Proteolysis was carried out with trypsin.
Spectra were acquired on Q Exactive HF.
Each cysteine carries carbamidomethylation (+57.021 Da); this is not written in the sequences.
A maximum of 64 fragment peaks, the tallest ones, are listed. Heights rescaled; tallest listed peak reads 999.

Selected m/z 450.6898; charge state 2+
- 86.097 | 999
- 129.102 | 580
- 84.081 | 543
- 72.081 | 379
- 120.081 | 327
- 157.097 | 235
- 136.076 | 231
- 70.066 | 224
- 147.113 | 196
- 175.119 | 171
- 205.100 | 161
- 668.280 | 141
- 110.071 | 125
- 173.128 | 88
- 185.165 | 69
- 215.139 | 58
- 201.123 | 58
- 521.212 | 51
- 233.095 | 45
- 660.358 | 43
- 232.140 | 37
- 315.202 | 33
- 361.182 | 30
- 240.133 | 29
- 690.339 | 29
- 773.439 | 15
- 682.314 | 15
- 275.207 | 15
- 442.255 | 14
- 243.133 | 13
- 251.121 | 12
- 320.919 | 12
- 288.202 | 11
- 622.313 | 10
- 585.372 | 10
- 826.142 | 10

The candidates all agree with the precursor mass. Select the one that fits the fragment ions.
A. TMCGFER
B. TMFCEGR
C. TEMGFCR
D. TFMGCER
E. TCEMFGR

B, namely TMFCEGR. Ion types: b and y; matched: 3 for A, 6 for B, 1 for C, 2 for D and 2 for E.

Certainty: very high, 98%
Annotated peaks: 120.081 -> Imm-F | 175.119 -> y_1 | 205.100 -> a_2 | 232.140 -> y_2 | 233.095 -> b_2 | 361.182 -> y_3 | 521.212 -> y_4 | 668.280 -> y_5